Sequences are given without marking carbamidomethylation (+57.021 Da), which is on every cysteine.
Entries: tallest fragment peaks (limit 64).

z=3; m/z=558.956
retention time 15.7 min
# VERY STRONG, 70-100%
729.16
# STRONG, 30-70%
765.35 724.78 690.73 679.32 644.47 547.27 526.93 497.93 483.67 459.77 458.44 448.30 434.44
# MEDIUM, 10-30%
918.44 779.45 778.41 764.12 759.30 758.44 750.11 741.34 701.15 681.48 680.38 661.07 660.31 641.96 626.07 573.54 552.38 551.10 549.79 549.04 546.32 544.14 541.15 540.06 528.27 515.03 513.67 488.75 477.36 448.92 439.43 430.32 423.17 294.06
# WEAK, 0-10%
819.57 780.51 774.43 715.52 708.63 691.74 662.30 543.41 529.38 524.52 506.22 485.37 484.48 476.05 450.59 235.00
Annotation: 458.44 (b9²⁺) | 644.47 (b12²⁺ +EEN) | 701.15 (b13²⁺ +I) | 765.35 (b14²⁺ +Q)
Candidates:
* TRTTAGGNREENIQK (confidence 98%)
Modified residues: none | Formula: C66H115N25O26 | Monoisotopic mass: 1673.8445 Da | Explained intensity: 10% | Species: Mus musculus | Observed mass: 1673.846 Da | Order taken from the database: T1-R9, E10-N12

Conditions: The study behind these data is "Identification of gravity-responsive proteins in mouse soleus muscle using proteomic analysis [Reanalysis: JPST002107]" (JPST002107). Organism of origin: Mus musculus. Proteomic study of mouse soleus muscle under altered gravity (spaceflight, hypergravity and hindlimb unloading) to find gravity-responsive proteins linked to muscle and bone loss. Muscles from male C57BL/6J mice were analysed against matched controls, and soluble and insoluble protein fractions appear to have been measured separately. Proteins were proteolysed with trypsin. Instrument: LTQ Orbitrap Elite, CID. The fragment scans are low resolution (about ±0.5 m/z).